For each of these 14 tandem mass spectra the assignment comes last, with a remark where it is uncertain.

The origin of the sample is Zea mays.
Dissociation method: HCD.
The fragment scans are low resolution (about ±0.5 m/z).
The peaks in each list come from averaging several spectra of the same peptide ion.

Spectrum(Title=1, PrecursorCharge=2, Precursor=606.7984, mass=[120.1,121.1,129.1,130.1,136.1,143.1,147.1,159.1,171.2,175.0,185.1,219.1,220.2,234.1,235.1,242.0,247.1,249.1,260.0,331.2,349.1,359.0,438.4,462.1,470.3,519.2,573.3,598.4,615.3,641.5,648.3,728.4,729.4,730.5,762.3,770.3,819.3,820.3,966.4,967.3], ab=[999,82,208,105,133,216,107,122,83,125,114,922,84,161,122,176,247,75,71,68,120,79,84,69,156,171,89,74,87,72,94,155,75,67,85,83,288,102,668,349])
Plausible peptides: {"FVFGNEGLDSK": 0.99}
Mods: none
Monoisotopic mass: 1211.5823 Da
Intensity explained: 52%
Backbone bonds with an ion: 9 of 10
Labelled peaks: y1-H2O 129.1 | y1 147.1 | a2 219.1 | y2 234.1 | b2 247.1 | y5++ 260.0 | y3-H2O 331.2 | y3 349.1 | y4 462.1 | y5 519.2 | y6 648.3 | y7 762.3 | y8 819.3 | y8 isotope 820.3 | y9 966.4 | y9 isotope 967.3

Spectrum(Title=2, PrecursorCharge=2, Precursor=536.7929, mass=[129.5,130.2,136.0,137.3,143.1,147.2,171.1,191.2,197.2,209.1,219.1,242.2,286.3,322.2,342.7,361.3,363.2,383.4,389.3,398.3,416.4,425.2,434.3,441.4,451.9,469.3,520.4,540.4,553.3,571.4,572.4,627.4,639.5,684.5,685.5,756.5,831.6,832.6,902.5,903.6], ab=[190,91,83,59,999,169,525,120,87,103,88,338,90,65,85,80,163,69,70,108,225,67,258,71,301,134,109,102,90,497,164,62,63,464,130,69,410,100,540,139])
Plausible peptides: {"GLAFLHASEK": 0.99}
Mods: none
Monoisotopic mass: 1071.5713 Da
Intensity explained: 78%
Backbone bonds with an ion: 7 of 9
Labelled peaks: a2 143.1 | y1 147.2 | b2 171.1 | b3 242.2 | y5++ 286.3 | y6++ 342.7 | a4 361.3 | y3 363.2 | b4 389.3 | y7++ 416.4 | y4 434.3 | y8++ 451.9 | y5-H2O 553.3 | y5 571.4 | y5 isotope 572.4 | b6 639.5 | y6 684.5 | y6 isotope 685.5 | y7 831.6 | y7 isotope 832.6 | y8 902.5 | y8 isotope 903.6

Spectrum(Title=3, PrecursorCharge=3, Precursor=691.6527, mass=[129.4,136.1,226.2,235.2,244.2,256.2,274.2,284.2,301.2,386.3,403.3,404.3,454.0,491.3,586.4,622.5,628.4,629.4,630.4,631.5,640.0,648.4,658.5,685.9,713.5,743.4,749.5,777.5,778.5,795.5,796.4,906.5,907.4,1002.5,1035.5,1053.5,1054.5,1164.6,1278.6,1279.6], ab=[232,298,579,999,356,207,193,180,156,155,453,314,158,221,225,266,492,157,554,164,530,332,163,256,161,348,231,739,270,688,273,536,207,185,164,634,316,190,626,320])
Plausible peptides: {"HPWGGLFPQFYDHSC[+57.0215]PK": 0.99}
Mods: carbamidomethylation on C15
Monoisotopic mass: 2071.9363 Da
Intensity explained: 86%
Backbone bonds with an ion: 10 of 16
Labelled peaks: immonium Y 136.1 | y2-H2O 226.2 | b2 235.2 | y2 244.2 | y3-H2O 386.3 | b3-H2O 403.3 | y3 404.3 | y7++ 454.0 | y4 491.3 | y5 628.4 | y5 isotope 629.4 | b6-H2O 630.4 | b6-H2O isotope 631.5 | y10++ 640.0 | b6 648.4 | precursor-H2O+++ 685.9 | y11++ 713.5 | y6 743.4 | b7-H2O 777.5 | b7-H2O isotope 778.5 | b7 795.5 | b7 isotope 796.4 | y7 906.5 | y7 isotope 907.4 | b9-H2O 1002.5 | y8-H2O 1035.5 | y8 1053.5 | y8 isotope 1054.5 | y9-NH3 1164.6 | y10 1278.6 | y10 isotope 1279.6

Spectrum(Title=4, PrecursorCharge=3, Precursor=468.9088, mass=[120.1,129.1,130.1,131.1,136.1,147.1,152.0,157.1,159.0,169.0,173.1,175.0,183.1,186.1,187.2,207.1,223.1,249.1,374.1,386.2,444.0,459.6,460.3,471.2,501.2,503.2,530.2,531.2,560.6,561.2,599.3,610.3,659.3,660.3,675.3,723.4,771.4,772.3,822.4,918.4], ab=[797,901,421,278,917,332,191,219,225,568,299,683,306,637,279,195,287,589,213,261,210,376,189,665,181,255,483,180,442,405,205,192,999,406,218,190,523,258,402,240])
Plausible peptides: {"GQVN[+0.9840]SFGDKPGGLK": 0.98}
Mods: deamidation on N4
Monoisotopic mass: 1403.7045 Da
Intensity explained: 42%
Backbone bonds with an ion: 10 of 13
Labelled peaks: immonium F 120.1 | y1-H2O 129.1 | y1 147.1 | y3++ 159.0 | b2 186.1 | y4 374.1 | y8++ 386.2 | y9++ 459.6 | y5 471.2 | y10++ 503.2 | y11++ 560.6 | y6 599.3 | y12++ 610.3 | y8 771.4 | y8 isotope 772.3 | y9 918.4

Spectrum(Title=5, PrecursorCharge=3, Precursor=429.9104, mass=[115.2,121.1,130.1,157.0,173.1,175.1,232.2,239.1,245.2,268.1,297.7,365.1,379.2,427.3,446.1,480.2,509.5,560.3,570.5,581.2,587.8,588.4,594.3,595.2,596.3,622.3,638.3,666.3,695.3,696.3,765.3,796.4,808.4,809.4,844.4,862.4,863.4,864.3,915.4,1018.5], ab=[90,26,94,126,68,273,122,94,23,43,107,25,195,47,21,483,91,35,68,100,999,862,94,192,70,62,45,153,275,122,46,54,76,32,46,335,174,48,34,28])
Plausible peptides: {"IGVRPVADTFGR": 0.99}
Mods: none
Monoisotopic mass: 1286.7095 Da
Intensity explained: 58%
Backbone bonds with an ion: 10 of 11
Labelled peaks: y1-H2O 157.0 | y1 175.1 | y2 232.2 | y3 379.2 | b9-H2O++ 446.1 | y4 480.2 | y11++ 587.8 | y5 595.2 | y5 isotope 596.3 | b6 622.3 | y6 666.3 | y7 765.3 | b8 808.4 | b8 isotope 809.4 | y8-H2O 844.4 | y8 862.4 | y8 isotope 863.4 | y9 1018.5

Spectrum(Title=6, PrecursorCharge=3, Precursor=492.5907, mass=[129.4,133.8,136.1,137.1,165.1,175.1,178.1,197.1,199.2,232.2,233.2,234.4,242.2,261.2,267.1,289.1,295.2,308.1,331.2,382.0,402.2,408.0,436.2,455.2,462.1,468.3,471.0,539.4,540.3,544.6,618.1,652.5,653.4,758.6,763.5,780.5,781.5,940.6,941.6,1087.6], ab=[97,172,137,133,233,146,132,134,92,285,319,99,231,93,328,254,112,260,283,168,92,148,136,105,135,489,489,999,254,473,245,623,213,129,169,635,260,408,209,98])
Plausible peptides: {"GALFFC[+57.0215]QIAHVGR": 0.99}
Mods: carbamidomethylation on C6
Monoisotopic mass: 1474.7503 Da
Intensity explained: 65%
Backbone bonds with an ion: 10 of 12
Labelled peaks: y1 175.1 | y2 232.2 | b3 242.2 | y3 331.2 | y4 468.3 | y8++ 471.0 | y5 539.4 | y5 isotope 540.3 | y9++ 544.6 | y10++ 618.1 | y6 652.5 | y6 isotope 653.4 | y7-NH3 763.5 | y7 780.5 | y7 isotope 781.5 | y8 940.6 | y8 isotope 941.6 | y9 1087.6

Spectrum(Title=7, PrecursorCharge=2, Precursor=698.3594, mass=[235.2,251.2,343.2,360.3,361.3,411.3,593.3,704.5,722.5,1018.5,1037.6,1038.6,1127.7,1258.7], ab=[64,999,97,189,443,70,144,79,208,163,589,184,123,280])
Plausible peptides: {"HLQTLESIDPDK": 0.90}
Mods: none
Monoisotopic mass: 1394.7042 Da
Intensity explained: 84%
Backbone bonds with an ion: 5 of 11
Labelled peaks: b2 251.2 | b3-H2O 361.3 | b5 593.3 | b6-H2O 704.5 | b6 722.5 | b9 1037.6 | b9 isotope 1038.6 | y10-H2O 1127.7 | y11 1258.7

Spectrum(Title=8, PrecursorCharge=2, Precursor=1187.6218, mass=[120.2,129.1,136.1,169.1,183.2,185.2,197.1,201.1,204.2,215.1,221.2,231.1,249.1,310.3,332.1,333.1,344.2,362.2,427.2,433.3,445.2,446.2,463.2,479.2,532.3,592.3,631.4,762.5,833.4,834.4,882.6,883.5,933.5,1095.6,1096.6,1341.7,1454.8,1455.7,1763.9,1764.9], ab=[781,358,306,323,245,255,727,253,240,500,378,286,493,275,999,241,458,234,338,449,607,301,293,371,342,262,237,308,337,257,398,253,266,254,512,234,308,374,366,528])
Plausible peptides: {"ITFTFPVIN[+0.9840]SSAYVAMVVTGAGK": 0.99}
Mods: deamidation on N9
Monoisotopic mass: 2373.2290 Da
Intensity explained: 53%
Backbone bonds with an ion: 13 of 22
Labelled peaks: immonium F 120.2 | y1-H2O 129.1 | immonium Y 136.1 | b2-H2O 197.1 | y2 204.2 | b2 215.1 | y4 332.1 | b3-H2O 344.2 | b3 362.2 | y5 433.3 | b4 463.2 | y6 532.3 | b5-H2O 592.3 | y7 631.4 | y8 762.5 | y9 833.4 | y11 1095.6 | y15 1455.7 | y18 1764.9

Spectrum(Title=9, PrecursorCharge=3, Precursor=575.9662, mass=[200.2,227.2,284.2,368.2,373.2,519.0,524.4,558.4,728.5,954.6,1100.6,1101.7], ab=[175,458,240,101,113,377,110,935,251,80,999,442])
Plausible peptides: {"IISNPTPQM[+15.9949]TLETHK": 0.90}
Mods: oxidation on M9
Monoisotopic mass: 1724.8767 Da
Intensity explained: 58%
Backbone bonds with an ion: 4 of 14
Labelled peaks: b2 227.2 | y2 284.2 | y3-NH3 368.2 | y6 728.5 | y9 1100.6 | y9 isotope 1101.7

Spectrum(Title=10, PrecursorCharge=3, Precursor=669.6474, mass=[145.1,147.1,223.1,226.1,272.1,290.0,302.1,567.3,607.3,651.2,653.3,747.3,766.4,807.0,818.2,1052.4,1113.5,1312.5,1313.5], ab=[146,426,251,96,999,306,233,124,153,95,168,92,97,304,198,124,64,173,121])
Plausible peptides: {"GSYSPTTM[+15.9949]NPHAAEFVPGK": 0.90}
Mods: oxidation on M8
Monoisotopic mass: 2005.9204 Da
Intensity explained: 41%
Backbone bonds with an ion: 6 of 18
Labelled peaks: b2 145.1 | y1 147.1 | b3-H2O 290.0 | y16+++ 567.3 | y7 747.3 | y15++ 807.0 | y8 818.2 | y10 or b10 1052.4

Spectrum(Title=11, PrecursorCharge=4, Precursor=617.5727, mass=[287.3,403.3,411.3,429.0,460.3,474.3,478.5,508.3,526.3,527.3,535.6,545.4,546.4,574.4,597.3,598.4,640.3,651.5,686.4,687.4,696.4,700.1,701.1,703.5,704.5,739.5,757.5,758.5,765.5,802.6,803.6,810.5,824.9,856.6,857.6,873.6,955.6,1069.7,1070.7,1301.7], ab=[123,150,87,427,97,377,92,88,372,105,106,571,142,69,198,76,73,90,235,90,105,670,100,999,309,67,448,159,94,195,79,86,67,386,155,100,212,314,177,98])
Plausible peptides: {"HGHGALIAVVNPPDTDAVSAAAVER": 0.99}
Mods: none
Monoisotopic mass: 2466.2615 Da
Intensity explained: 76%
Backbone bonds with an ion: 13 of 24
Labelled peaks: y2-NH3 or b6++ 287.3 | y3 403.3 | b9++ 429.0 | b5 460.3 | y4 474.3 | b10++ 478.5 | b11++ 535.6 | y5 545.4 | y5 isotope 546.4 | y13++ 651.5 | b7 686.4 | b7 isotope 687.4 | y14++ 700.1 | y7 703.5 | y7 isotope 704.5 | b8-H2O 739.5 | b24+++ 765.5 | y8 802.6 | y8 isotope 803.6 | b9 856.6 | b9 isotope 857.6 | y9 873.6 | b10 955.6 | b11 1069.7 | b11 isotope 1070.7 | y13 1301.7

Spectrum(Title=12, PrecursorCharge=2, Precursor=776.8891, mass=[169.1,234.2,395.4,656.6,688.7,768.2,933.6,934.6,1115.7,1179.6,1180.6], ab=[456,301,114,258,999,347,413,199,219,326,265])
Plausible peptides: {"IPVM[+15.9949]VNM[+15.9949]TQSVSSK": 0.60}
Labelled peaks: y2 234.2 | precursor-H2O++ 768.2 | b10-H2O 1115.7

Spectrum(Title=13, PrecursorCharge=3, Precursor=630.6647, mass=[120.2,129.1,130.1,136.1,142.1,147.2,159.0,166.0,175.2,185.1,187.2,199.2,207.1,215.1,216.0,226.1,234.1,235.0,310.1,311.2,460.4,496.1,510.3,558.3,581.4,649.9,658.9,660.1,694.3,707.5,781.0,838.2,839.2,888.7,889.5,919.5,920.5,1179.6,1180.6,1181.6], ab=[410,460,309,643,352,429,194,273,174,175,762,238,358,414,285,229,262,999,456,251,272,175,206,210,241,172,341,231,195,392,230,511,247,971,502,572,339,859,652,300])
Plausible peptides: {"ITN[+0.9840]FPHPYPQLASLYK": 0.85, "ITNFPHPYPQ[+0.9840]LASLYK": 0.10}
Mods: deamidation on N3
Monoisotopic mass: 1888.9723 Da
Intensity explained: 56%
Backbone bonds with an ion: 10 of 15
Labelled peaks (best match): immonium F 120.2 | y1-H2O 129.1 | immonium Y 136.1 | y1 147.2 | a2 187.2 | b2 215.1 | y2 310.1 | y8++ 460.4 | y4 510.3 | y5 581.4 | y11-H2O++ 649.9 | y11++ 658.9 | y6 or b6-NH3 694.3 | y12++ 707.5 | y13++ 781.0 | y14++ 838.2 | y8 919.5 | y8 isotope 920.5 | y10 1179.6 | y10 isotope 1180.6

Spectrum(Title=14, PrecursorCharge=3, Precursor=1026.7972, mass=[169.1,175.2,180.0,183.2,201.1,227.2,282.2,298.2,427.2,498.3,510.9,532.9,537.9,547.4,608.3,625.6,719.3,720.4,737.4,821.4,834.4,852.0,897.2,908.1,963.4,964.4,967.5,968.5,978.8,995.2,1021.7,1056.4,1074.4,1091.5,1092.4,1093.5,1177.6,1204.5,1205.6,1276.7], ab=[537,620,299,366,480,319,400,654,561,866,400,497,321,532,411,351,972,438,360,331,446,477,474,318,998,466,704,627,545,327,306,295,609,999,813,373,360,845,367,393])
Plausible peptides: {"KHNEVETEPLAEPAEEAIQEDGDQEDR": 0.90}
Mods: none
Monoisotopic mass: 3077.3698 Da
Intensity explained: 49%
Backbone bonds with an ion: 12 of 26
Labelled peaks: y1 175.2 | b9++ 532.9 | y4 547.4 | b5 608.3 | y6 719.3 | y6 isotope 720.4 | b6 737.4 | y7 834.4 | y8 963.4 | y8 isotope 964.4 | b8 967.5 | y19++ 1056.4 | y9 1091.5 | y9 isotope 1092.4 | b10 1177.6 | y10 1204.5 | y10 isotope 1205.6